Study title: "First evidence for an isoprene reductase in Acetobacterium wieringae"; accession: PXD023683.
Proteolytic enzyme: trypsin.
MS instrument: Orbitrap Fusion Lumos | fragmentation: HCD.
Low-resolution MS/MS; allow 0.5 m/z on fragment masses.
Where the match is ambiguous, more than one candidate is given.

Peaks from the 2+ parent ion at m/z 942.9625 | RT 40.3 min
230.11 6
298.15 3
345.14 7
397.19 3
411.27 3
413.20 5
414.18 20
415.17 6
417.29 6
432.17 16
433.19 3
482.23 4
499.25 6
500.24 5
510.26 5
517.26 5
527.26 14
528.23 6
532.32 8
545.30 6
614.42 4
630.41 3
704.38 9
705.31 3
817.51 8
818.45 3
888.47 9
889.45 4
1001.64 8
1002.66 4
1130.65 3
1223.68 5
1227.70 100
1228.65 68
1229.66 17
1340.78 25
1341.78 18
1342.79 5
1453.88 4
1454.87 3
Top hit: NDDSILPELAIGDDLER 0.99
Elemental formula: C79H129N21O32 | Monoisotopic mass: 1883.9113 Da | Precursor error: -0.4 ppm | Backbone bonds with an ion: 12 of 16 | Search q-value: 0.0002 | Precursor neutral mass: 1883.910 Da | Residues the ladder does not order: N1-D2, G12-D13, L15-R17
Ion assignments:
  230.11 b2
  345.14 b3
  414.18 b4-18
  417.29 y3
  432.17 b4
  433.19 b4+i
  517.26 a5
  527.26 b5-18
  532.32 y4
  545.30 b5
  614.42 y11^2
  704.38 y6
  705.31 y6+i
  817.51 y7
  818.45 y7+i
  888.47 y8
  889.45 y8+i
  1001.64 y9
  1002.66 y9+i
  1130.65 y10
  1227.70 y11
  1228.65 y11+i
  1340.78 y12
  1341.78 y12+i
  1453.88 y13
  1454.87 y13+i